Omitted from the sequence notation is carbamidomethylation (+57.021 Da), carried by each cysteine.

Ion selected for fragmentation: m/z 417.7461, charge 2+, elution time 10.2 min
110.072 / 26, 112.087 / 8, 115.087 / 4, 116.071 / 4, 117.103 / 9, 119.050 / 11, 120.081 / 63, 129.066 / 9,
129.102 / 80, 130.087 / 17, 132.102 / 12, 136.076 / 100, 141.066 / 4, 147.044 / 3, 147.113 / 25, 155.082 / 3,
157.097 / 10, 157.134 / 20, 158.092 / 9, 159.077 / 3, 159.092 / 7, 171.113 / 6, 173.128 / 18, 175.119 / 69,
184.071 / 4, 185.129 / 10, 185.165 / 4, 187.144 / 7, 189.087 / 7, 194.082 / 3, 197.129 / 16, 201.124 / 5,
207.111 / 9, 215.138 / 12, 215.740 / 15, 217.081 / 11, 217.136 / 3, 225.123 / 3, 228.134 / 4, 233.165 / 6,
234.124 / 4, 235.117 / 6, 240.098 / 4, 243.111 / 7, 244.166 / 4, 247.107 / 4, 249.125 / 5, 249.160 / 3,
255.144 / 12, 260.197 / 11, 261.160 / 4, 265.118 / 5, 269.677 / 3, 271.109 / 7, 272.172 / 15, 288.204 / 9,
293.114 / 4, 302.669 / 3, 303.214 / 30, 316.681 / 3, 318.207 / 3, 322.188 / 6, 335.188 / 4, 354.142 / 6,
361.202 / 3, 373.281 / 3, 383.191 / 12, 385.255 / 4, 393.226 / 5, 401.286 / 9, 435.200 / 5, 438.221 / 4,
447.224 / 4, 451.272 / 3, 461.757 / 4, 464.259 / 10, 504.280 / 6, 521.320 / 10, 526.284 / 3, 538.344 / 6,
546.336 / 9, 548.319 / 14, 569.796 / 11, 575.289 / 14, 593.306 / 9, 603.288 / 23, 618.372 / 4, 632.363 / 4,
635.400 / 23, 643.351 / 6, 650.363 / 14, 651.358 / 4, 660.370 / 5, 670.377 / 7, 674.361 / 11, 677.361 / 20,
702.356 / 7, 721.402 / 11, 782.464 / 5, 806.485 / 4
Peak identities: 175.119: y1+, 303.214: y2+, 521.320: y4+, 261.160: y4++, 650.363: y5+, 721.402: y6+, 361.202: y6++, 185.129: b2+, 660.370: b6+, 158.092: y1-NH3+, 316.681: y5-H2O++, 643.351: b6-NH3+, 157.134: a2+, 112.087: imm R-NH3, 120.081: imm F
Match: LAEAFKR (55%); or ALEAFKR (35%)
The fragments do not clearly separate these candidates.
Observed mass: 833.478 Da

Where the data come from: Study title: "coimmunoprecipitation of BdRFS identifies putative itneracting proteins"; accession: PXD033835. Sample source (organism): Brachypodium distachyon. Co-IP eluates run briefly on 12.5% SDS-PAGE, excised as single band, reduced, alkylated, in-gel trypsin digested; nanoLC on C18 PepMap 25 cm, 30 min gradient; Q Exactive HF-X top-15 DDA with HCD. Sample details: material: leaf; health: healthy; extract: co-immunoprecipitation eluate, in-gel trypsin digest. The protease used was trypsin. Precursors were fragmented using HCD.